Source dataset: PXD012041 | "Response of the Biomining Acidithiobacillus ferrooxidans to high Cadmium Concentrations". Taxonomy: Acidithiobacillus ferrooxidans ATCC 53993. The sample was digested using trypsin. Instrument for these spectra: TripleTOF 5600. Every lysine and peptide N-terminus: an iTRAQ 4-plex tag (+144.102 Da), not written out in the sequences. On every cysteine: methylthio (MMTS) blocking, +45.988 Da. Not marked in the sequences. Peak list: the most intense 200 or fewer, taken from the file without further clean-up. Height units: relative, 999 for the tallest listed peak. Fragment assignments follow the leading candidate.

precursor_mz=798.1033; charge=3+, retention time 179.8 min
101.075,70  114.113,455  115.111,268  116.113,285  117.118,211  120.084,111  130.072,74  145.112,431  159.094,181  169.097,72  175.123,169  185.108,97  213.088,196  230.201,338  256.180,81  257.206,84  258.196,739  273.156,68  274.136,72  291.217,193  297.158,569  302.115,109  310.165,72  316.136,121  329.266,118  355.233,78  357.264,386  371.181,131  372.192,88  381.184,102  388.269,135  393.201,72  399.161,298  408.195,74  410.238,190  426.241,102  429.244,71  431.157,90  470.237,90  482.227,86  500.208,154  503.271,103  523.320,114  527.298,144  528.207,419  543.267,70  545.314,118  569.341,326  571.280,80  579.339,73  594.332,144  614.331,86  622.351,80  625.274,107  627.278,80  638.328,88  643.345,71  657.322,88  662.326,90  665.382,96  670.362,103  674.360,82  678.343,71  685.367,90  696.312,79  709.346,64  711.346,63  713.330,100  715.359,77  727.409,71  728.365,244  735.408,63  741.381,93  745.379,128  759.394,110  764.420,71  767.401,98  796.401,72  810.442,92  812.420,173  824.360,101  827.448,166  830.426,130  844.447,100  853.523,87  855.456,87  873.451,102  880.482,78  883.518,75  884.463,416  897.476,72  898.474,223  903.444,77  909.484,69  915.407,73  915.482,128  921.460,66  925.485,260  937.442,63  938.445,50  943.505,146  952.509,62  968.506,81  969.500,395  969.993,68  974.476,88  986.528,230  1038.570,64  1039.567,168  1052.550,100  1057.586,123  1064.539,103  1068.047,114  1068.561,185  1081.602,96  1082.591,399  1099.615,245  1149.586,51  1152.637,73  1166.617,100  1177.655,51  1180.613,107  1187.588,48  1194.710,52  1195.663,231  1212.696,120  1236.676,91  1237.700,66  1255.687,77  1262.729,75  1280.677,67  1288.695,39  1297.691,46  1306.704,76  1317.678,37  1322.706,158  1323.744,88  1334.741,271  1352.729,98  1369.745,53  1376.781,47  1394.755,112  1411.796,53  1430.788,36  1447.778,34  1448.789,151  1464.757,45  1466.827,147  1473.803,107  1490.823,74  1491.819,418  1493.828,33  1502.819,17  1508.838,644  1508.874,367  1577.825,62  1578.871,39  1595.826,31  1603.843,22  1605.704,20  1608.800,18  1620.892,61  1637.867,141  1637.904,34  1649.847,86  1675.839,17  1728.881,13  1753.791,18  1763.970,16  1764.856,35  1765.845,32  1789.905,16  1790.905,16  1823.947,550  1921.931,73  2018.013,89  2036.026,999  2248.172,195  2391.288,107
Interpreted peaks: 114.113 = reporter; 115.111 = reporter; 116.113 = reporter; 117.118 = reporter; 159.094 = Imm-W; 169.097 = int PA; 230.201 = a1; 258.196 = b1; 273.156 = y4^2; 329.266 = a2; 355.233 = int QIL; 357.264 = b2; 399.161 = int PDW; 410.238 = int PAQI; 523.320 = int PAQIL; 527.298 = y4-H2O; 528.207 = int PDWE; 545.314 = y4; 569.341 = b4; 657.322 = y5-NH3; 674.360 = y5; 728.365 = y6-NH3; 745.379 = y6; 810.442 = y15-H2O^2; 827.448 = y7-NH3; 844.447 = y7; 884.463 = b6; 897.476 = y8-H2O; 898.474 = y8-NH3; 915.482 = y8; 968.506 = y9-H2O; 969.500 = y9-NH3; 986.528 = y9; 1052.550 = b8; 1068.047 = y19^2; 1081.602 = y10-H2O; 1082.591 = y10-NH3; 1099.615 = y10; 1180.613 = b9; 1194.710 = y11-H2O; 1195.663 = y11-NH3; 1212.696 = y11; 1323.744 = y12-NH3; 1394.755 = y13-NH3; 1411.796 = y13; 1490.823 = y14-H2O; 1491.819 = y14-NH3; 1508.838 = y14; 1637.867 = y15; 1823.947 = y16; 1921.931 = y17-NH3; 2018.013 = y18-H2O; 2036.026 = y18
Matches: {"LVPDWEPAQILAAVAEVRDR": "99%"}
Modified residues: only the fixed ones
Molecular formula: C105[13C]3H174N29[15N]O31
Theoretical neutral mass: 2391.3032 Da
Error: -6.3 ppm
Bonds covered: 15 of 19
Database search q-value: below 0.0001
Source protein: Uncharacterized protein (DN052_06940, A0A2W1K8J8)
Measured neutral mass: 2391.288 Da
Order not shown by the fragments: P3-D4, V17-R20